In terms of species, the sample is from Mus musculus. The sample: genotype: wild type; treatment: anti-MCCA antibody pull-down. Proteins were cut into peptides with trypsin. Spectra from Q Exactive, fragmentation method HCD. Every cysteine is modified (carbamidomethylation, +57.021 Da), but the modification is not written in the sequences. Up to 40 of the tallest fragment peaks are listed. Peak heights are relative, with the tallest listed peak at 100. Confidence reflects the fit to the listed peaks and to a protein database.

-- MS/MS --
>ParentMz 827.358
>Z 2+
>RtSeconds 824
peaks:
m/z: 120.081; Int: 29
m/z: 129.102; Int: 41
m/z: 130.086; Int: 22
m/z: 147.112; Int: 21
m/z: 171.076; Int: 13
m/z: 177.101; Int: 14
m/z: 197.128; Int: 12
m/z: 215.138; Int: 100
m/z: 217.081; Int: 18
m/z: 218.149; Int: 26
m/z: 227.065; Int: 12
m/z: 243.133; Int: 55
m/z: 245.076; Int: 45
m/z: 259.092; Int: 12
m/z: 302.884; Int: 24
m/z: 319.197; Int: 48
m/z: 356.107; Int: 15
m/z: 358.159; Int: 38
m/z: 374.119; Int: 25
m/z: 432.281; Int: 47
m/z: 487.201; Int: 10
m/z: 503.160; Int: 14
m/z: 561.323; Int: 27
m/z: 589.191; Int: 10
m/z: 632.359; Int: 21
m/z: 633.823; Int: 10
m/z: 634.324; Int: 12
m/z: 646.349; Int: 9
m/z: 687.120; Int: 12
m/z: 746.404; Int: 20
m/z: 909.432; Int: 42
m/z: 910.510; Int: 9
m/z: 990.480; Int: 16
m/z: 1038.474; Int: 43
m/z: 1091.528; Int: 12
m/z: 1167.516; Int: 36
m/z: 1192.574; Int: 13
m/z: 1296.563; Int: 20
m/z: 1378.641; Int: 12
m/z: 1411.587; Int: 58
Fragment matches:
147.112 y1 +K
218.149 y2 +A
319.197 y3 +T
432.281 y4 +L
561.323 y5 +E
632.359 y6 +A
746.404 y7 +N
909.432 y8 +M[Dioxidation]
1038.474 y9 +E
1167.516 y10 +E
1296.563 y11 +E
1411.587 y12 +D
243.133 b2 +LE
358.159 b3 +D
487.201 b4 +E
129.102 y1-H2O
130.086 y1-NH3
215.138 a2
217.081 internal ED-CO
227.065 internal ED-H2O
245.076 internal ED
259.092 internal EE
356.107 internal EDE-H2O
374.119 internal EDE
503.160 internal EDEE
Candidates:
- LEDEEEM[Dioxidation]NAELTAK (prob. 0.90)
PTMs: dioxidation on M7; Monoisotopic mass: 1652.7087 Da; Bonds covered: 12 of 13; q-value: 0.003; Measured neutral mass: 1652.701 Da; Residues the ladder does not order: L1-E2